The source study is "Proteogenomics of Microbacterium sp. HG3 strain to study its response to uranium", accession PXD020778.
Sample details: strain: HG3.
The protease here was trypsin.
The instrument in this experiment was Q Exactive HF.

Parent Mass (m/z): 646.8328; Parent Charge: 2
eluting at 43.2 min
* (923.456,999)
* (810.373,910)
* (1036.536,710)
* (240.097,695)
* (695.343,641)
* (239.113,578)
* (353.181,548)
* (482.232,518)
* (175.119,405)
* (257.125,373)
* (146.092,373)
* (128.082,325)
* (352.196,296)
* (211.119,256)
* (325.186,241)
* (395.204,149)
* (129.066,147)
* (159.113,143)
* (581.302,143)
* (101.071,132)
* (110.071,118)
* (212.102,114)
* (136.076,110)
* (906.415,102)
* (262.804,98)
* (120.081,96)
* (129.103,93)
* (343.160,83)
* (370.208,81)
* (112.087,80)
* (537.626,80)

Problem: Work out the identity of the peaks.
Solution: 923.456 y8, 810.373 y7, 1036.536 y9, 240.097 b2-NH3, 695.343 y6, 239.113 b2-H2O, 353.181 b3-NH3, 482.232 y4, 175.119 y1, 257.125 b2, 352.196 b3-H2O, 395.204 y3, 581.302 y5, 101.071 a1, 136.076 immonium Y, 343.160 LDN internal, 370.208 b3, 112.087 immonium R-NH3

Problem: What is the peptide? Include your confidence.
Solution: QQILDNVSGYR [99%]